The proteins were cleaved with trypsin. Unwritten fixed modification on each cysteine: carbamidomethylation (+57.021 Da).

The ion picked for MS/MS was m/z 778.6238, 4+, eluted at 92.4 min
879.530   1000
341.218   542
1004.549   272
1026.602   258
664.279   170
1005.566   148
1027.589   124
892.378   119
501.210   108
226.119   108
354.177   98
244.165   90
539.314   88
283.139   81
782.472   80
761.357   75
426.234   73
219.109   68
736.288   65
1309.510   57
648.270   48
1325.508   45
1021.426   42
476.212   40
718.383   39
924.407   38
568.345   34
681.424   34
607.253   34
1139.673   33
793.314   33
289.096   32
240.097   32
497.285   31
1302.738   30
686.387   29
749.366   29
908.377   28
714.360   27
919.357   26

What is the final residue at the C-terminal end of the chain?
That is lysine (K).

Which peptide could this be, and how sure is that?
- AFEQMEGVECGAPQGAM(+15.99)YLFPTINLPPK	very high, 99%

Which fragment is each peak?
219.109 b2 | 226.119 internal PQ | 244.165 y2 | 283.139 internal PQG | 289.096 internal CGA | 341.218 y3 | 354.177 internal GAPQ | 426.234 internal PTIN | 476.212 b4 | 501.210 internal PQGAM(+15.99) | 539.314 internal PTINL | 568.345 y5 | 607.253 b5 | 681.424 y6 | 736.288 b6 | 782.472 y7 | 793.314 b7 | 879.530 y8 | 892.378 b8 | 1021.426 b9 | 1026.602 y9 | 1139.673 y10 | 1302.738 y11 | 1309.510 b12

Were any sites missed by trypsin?
Zero.